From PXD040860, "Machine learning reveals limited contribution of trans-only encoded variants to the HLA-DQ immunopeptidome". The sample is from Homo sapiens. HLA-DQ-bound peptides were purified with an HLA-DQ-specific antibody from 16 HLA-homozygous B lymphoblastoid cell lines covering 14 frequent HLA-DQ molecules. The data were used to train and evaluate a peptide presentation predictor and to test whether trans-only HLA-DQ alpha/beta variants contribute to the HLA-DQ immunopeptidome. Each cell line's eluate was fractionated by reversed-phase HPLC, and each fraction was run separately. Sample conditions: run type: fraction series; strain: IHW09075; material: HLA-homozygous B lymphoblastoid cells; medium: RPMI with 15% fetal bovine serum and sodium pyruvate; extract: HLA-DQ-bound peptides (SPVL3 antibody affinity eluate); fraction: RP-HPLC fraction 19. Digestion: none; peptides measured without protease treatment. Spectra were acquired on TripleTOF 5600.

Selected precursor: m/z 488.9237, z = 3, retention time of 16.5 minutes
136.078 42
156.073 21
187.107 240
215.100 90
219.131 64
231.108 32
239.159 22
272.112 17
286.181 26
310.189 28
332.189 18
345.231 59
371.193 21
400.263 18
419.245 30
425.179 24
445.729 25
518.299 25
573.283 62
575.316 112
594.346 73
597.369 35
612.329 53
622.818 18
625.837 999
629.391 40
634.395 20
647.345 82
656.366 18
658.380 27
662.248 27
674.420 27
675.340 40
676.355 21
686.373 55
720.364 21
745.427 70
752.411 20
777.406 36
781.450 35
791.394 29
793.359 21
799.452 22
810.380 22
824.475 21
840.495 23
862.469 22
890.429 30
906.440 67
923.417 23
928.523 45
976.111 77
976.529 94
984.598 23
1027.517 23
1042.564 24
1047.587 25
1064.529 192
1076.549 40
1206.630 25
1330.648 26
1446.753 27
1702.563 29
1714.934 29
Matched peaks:
136.078 → imm. Y
187.107 → a2+
215.100 → b2+
345.231 → y3+
445.729 → b8++
575.316 → y5+
625.837 → y11++
656.366 → y6-H2O+
675.340 → y12++
720.364 → b6+
745.427 → y7+
791.394 → b7+
890.429 → b8+
1047.587 → y9-NH3+
Top candidate: DVGEYRAVTELGR, 99%
Modified residues: none; Chemical formula: C62H101N19O22; Theoretical neutral mass: 1463.7369 Da; Mass error: +8.5 ppm; Precursor neutral mass: 1463.749 Da